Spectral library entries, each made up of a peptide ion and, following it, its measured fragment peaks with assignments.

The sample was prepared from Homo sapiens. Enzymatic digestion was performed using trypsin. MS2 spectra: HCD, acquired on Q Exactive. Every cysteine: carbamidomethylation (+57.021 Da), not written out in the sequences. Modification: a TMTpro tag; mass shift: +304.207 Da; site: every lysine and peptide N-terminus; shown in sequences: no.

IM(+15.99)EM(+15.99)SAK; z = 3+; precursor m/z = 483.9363
102.055 ... 11 immonium E
110.072 ... 11
113.071 ... 7
120.081 ... 2
136.076 ... 3
141.066 ... 2 internal-SA-H2O
143.082 ... 2
148.043 ... 2
153.066 ... 3
159.076 ... 4 internal-SA
167.082 ... 4
175.119 ... 6
195.077 ... 6
195.656 ... 7
196.061 ... 4
213.087 ... 9
230.170 ... 11
232.177 ... 3
233.180 ... 5
237.174 ... 3
251.171 ... 2
254.113 ... 2
259.075 ... 8 internal-M(+15.99)E-H2O
259.685 ... 4
264.098 ... 2
277.085 ... 8 internal-M(+15.99)E
283.171 ... 16
301.695 ... 5
305.214 ... 28 cleaved tag
315.693 ... 16
322.241 ... 3
346.106 ... 2
347.692 ... 3
357.211 ... 7
377.725 ... 3
386.730 ... 6
388.288 ... 10
389.210 ... 5
390.303 ... 27 a1
391.722 ... 2
396.743 ... 4
417.293 ... 4
418.298 ... 100 b1
418.729 ... 3
435.326 ... 2
450.317 ... 4
451.320 ... 69 y1
461.305 ... 2
474.312 ... 2
501.336 ... 19 b2-CH4SO
522.357 ... 31 y2
565.334 ... 30 b2
591.379 ... 4 y3-H2O
602.383 ... 6
609.389 ... 29 y3
619.375 ... 3
630.378 ... 17 b3-CH4SO
666.381 ... 7 a3
692.426 ... 3 y4-CH4SO
694.377 ... 31 b3
731.426 ... 6
804.478 ... 4
808.487 ... 3
810.496 ... 5
How sure: 99%

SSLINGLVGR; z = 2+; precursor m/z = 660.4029
101.071 ... 15
110.072 ... 32
112.087 ... 11 immonium R-NH3
120.081 ... 7
136.076 ... 7
141.102 ... 9
158.092 ... 13 y1-NH3
169.097 ... 11
175.119 ... 37 y1
201.123 ... 6
215.114 ... 10 y2-NH3
222.157 ... 5
230.170 ... 18
232.140 ... 7 y2
233.180 ... 6
243.109 ... 6
285.156 ... 11
288.203 ... 21
305.214 ... 17 cleaved tag
314.182 ... 5 y3-NH3
321.209 ... 13
362.235 ... 6
390.231 ... 7
391.235 ... 8
392.241 ... 9
405.279 ... 6
406.260 ... 6
418.298 ... 12
420.241 ... 19
424.272 ... 100
433.273 ... 58
451.320 ... 16
461.267 ... 8 b2-H2O
463.275 ... 8
479.278 ... 5 b2
501.314 ... 10 y5
517.293 ... 12
518.361 ... 9
546.357 ... 50
548.372 ... 7
564.373 ... 7 a3
592.363 ... 19 b3
598.330 ... 7 y6-NH3
615.357 ... 9 y6
616.362 ... 10
645.426 ... 6
674.416 ... 23
677.460 ... 6
705.447 ... 13 b4
728.444 ... 5 y7
788.458 ... 35
876.511 ... 19 b6
901.543 ... 7
928.557 ... 6 y9
989.594 ... 7 b7
1090.631 ... 8
1141.639 ... 10
1144.646 ... 8
1147.656 ... 12
1158.660 ... 38
1159.660 ... 62
1162.670 ... 35
1163.673 ... 41
1164.678 ... 67
How sure: 99%

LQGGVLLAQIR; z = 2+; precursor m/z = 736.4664
101.071 ... 9 immonium Q
102.055 ... 6
104.071 ... 19
110.071 ... 8
120.081 ... 12
122.081 ... 11
155.070 ... 22
158.092 ... 9 y1-NH3
173.081 ... 6
175.119 ... 41 y1
200.103 ... 7
230.170 ... 22
232.177 ... 6
233.180 ... 10
271.176 ... 8 y2-NH3
288.202 ... 6 y2
305.214 ... 32 cleaved tag
321.209 ... 7
323.225 ... 6
324.165 ... 12
342.176 ... 13 internal-QGGV
380.238 ... 8
390.303 ... 23 a1
404.282 ... 15
418.298 ... 34 b1
438.235 ... 7
451.320 ... 23
487.298 ... 9 y4
517.367 ... 11
523.287 ... 13
546.356 ... 11 b2
548.372 ... 10
572.336 ... 10
594.357 ... 6
600.383 ... 6 y5
622.355 ... 11
628.877 ... 7
660.400 ... 17 b4
692.407 ... 6
692.908 ... 13
713.467 ... 7 y6
731.469 ... 7 a5
759.468 ... 35 b5
869.556 ... 7 y8
872.552 ... 23 b6
926.577 ... 21 y9
985.634 ... 7 b7
1037.612 ... 9 y10-NH3
1054.635 ... 30 y10
1056.673 ... 7 b8
1167.722 ... 10
1239.755 ... 7
1242.764 ... 15
1293.769 ... 6
1294.768 ... 7
1296.773 ... 6
1297.778 ... 8
1298.781 ... 11
1299.785 ... 17
1310.790 ... 34
1311.791 ... 77
1314.802 ... 57
1315.805 ... 70
1316.808 ... 100
How sure: 99%

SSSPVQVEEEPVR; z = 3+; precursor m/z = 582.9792
101.071 ... 22 immonium Q
102.055 ... 10 immonium E
110.072 ... 30
116.071 ... 5
120.081 ... 5
136.076 ... 5
143.118 ... 6
158.092 ... 6 y1-NH3
169.134 ... 27 internal-PV-CO
171.089 ... 7
173.096 ... 8
175.119 ... 31 y1
182.129 ... 7
183.113 ... 12
185.165 ... 7
197.128 ... 13 internal-PV
200.139 ... 10 internal-VQ-CO
201.124 ... 7
214.155 ... 5
228.134 ... 4 internal-VQ
230.170 ... 10
241.082 ... 5 internal-EE-H2O
257.161 ... 6 y2-NH3
259.093 ... 5 internal-EE
264.143 ... 21
305.214 ... 13 cleaved tag
312.212 ... 10
321.209 ... 13
323.181 ... 5
323.225 ... 14
325.187 ... 9 internal-PVQ
332.185 ... 4
354.214 ... 26 y3-NH3
371.240 ... 38 y3
385.301 ... 45
388.312 ... 5
389.309 ... 14
392.246 ... 11 b1
418.299 ... 10
420.242 ... 9
451.320 ... 27
460.346 ... 16
461.268 ... 9 b2-H2O
464.353 ... 5
479.279 ... 15 b2
484.246 ... 5 y8-H2O(2+)
500.283 ... 19 y4
538.316 ... 18 a3
547.299 ... 5
548.300 ... 67 b3-H2O
562.352 ... 6
566.311 ... 100 b3
579.379 ... 8
629.325 ... 27 y5
644.395 ... 4
734.437 ... 11 a5
740.357 ... 6 y6-H2O
758.368 ... 35 y6
762.431 ... 22 b5
857.437 ... 31 y7
890.490 ... 7 b6
967.483 ... 6 y8-H2O
968.471 ... 14 y8-NH3
985.496 ... 18 y8
How sure: 99%